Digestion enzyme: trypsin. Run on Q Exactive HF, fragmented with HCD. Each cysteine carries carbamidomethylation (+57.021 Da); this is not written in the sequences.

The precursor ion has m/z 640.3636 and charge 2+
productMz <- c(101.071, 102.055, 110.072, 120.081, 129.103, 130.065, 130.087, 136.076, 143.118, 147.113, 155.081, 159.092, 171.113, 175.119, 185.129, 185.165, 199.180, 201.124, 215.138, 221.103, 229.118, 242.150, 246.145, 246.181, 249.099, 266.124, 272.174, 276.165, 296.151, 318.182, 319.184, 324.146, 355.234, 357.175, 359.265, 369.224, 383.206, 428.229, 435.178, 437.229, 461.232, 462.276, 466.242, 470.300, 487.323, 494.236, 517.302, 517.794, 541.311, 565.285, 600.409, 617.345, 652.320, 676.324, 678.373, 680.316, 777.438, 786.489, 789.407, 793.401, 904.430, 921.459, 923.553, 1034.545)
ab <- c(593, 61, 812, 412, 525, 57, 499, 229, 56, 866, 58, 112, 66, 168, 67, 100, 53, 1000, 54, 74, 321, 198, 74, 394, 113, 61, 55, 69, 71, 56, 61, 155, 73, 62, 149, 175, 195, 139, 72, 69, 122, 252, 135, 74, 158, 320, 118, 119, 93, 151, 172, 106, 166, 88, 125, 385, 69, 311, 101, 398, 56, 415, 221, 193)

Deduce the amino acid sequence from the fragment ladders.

A neutral mass of 1278.713 Da follows from the precursor at m/z 640.3636 with charge 2+.

y-ion ladder, read starting at the C-terminus, from H2O plus a proton (19.018):
y1 147.113: +128.095 = K
y2 246.181: +99.068 = V
y3 359.265: +113.084 = L/I
y4 487.323: +128.058 = Q
y5 600.409: +113.086 = L/I
y6 786.489: +186.080 = W
y7 923.553: +137.064 = H
Delta (MH+ - last y): 356.17 = an unresolved gap

b ions, from the N-terminus, starting at a proton (1.007):
b2 229.118: +228.111 = maybe D + L/I, or E + V, or M + P; order not shown
b3 357.175: +128.057 = Q
b4 494.236: +137.061 = H
b5 680.316: +186.080 = W
b6 793.401: +113.085 = L/I
b7 921.459: +128.058 = Q
b8 1034.545: +113.086 = L/I
Between the last b ion and the whole peptide (MH+ - H2O): 227.16 = maybe K + V; order not shown

The steps fix <gap 228.111>QHWLQLVK, where a mass stands for residues that they leave open. L = Leu or Ile.

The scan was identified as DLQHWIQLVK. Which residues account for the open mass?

228.111 Da is DL, whose residues add up to 228.111.
Whole peptide: calculated 1278.708 Da, measured 1278.713.

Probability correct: 0.99
Annotated peaks: 201.124 [a2] | 147.113 [y1] | 110.072 [imm H] | 101.071 [imm Q] | 129.103 [y1-H2O] | 130.087 [y1-NH3] | 921.459 [b7] | 793.401 [b6] | 246.181 [y2] | 680.316 [b5] | 229.118 [b2] | 494.236 [b4] | 786.489 [y6] | 462.276 [y7 2+] | 923.553 [y7] | 242.150 [int LQ] | 1034.545 [b8] | 600.409 [y5] | 652.320 [a5] | 487.323 [y4] | 324.146 [int HW] | 565.285 [int LQHW] | 359.265 [y3] | 428.229 [int WIQ] | 466.242 [a4] | 461.232 [b7 2+] | 517.794 [y8-NH3 2+] | 159.092 [imm W] | 541.311 [int WIQL] | 470.300 [y4-NH3] | 355.234 [int IQL] | 296.151 [int HW-CO] | 437.229 [int HWI] | 357.175 [b3] | 266.124 [int QH] | 904.430 [b7-NH3]